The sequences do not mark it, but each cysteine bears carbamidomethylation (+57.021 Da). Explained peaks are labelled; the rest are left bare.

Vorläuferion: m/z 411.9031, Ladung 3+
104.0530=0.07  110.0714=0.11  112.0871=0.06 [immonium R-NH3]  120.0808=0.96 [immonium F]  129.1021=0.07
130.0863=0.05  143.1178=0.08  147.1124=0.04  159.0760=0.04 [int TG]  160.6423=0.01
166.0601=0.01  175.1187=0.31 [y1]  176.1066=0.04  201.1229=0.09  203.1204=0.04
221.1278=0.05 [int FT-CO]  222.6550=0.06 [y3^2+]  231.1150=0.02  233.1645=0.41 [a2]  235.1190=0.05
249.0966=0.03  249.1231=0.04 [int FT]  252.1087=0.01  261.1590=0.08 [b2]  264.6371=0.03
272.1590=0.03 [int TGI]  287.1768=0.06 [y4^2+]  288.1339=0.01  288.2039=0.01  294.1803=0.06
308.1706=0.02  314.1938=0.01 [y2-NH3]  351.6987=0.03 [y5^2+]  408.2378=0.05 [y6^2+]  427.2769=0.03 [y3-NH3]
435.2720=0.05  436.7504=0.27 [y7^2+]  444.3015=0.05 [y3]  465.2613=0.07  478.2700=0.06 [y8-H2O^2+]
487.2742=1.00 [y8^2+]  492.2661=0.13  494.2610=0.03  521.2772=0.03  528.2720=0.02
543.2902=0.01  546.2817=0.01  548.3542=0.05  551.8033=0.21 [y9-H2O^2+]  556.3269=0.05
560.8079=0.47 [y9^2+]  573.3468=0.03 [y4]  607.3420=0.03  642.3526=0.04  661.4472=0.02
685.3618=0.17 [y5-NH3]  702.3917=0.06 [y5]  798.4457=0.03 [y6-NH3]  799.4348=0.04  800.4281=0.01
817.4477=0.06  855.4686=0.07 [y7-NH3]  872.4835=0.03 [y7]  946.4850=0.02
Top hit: LFTGIEELRR 99%
Modified residues: none
Calculated monoisotopic mass: 1232.6877 Da
Mass error: -0.2 ppm
Bonds covered: 8 of 9
Source protein: Testis-specific serine kinase substrate (TSKS, Q9UJT2)
Position in protein: 323-332
Species: Homo sapiens
Neutral mass: 1232.687 Da
Residues whose order the peaks leave open: L8-R9

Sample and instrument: Organism of origin: Homo sapiens. Recorded for this sample: material: ejaculated spermatozoa. Protease used: trypsin. The spectra were recorded with HCD fragmentation.